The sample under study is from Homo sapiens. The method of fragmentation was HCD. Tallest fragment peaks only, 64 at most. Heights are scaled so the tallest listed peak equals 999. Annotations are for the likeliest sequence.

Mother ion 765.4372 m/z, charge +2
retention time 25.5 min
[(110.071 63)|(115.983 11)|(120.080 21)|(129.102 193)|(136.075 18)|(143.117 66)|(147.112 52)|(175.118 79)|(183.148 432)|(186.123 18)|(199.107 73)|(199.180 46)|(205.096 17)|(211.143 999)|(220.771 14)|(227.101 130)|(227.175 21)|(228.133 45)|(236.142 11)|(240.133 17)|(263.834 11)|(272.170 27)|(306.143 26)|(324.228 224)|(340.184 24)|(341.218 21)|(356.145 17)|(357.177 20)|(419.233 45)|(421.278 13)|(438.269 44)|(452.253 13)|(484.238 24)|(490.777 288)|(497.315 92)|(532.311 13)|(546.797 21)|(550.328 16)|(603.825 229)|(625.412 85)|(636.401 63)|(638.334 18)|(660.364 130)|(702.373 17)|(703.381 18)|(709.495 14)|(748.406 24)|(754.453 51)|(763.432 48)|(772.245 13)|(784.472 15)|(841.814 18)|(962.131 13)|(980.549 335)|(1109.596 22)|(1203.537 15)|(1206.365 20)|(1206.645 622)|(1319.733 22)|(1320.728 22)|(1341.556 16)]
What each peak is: {"y1": 175.118, "y2": 272.170, "y4": 497.315, "y5": 625.412, "y6": 754.453, "y8": 980.549, "y8++": 490.777, "y9": 1109.596, "y10": 1206.645, "y10++": 603.825, "y11": 1319.733, "y11++": 660.364, "b2": 211.143, "b3": 324.228, "b4": 421.278, "b5-H2O": 532.311, "a2": 183.148, "internal PE-CO": 199.107, "internal LL-CO": 199.180, "internal PE": 227.101, "internal LL": 227.175, "internal LPE": 340.184, "internal EPE": 356.145, "internal PEEK": 484.238, "y11 isotope": 1320.728}
Proposed peptide: PLLPEPEEKPKPR
Reliability: secure
Modified residues: none
Monoisotopic mass: 1528.8613 Da
Bond coverage: 9 of 12
Species: Homo sapiens
Residues the ladder does not order: P1-L2, P6-E7, P10-K11